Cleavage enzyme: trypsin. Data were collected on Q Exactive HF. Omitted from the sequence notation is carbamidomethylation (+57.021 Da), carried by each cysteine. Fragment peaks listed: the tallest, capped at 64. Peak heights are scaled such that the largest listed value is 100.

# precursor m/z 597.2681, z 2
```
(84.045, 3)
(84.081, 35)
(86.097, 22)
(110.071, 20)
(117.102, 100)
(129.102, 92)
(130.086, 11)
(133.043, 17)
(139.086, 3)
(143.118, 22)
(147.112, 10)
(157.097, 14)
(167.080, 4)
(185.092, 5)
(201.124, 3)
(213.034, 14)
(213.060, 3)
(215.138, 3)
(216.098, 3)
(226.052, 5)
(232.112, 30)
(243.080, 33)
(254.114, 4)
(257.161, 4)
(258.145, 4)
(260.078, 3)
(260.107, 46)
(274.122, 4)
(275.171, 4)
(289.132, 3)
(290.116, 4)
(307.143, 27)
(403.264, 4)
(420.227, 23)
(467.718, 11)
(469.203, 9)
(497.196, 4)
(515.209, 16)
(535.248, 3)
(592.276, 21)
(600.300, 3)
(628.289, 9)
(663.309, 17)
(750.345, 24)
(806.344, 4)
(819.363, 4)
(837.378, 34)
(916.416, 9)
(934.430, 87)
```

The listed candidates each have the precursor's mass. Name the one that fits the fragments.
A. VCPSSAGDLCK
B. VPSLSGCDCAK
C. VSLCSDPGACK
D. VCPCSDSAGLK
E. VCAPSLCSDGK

VCPSSAGDLCK, listed as A.

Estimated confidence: very high
Interpreted peaks:
- Imm-K-NH3, 84.08
- Imm-L/I, 86.10
- y1-H2O, 129.10
- y1-NH3, 130.09
- Imm-C(cam), 133.04
- y1, 147.11
- PS-CO internal, 157.10
- PS-H2O internal, 167.08
- PS internal, 185.09
- SAG internal, 216.10
- a2, 232.11
- b2, 260.11
- LC internal, 274.12
- y2-H2O, 289.13
- y2-NH3, 290.12
- y2, 307.14
- y3, 420.23
- y9²⁺, 467.72
- PSSAGD internal, 515.21
- y4, 535.25
- y5, 592.28
- y6, 663.31
- y7, 750.35
- y8-H2O, 819.36
- y8, 837.38
- y9-H2O, 916.42
- y9, 934.43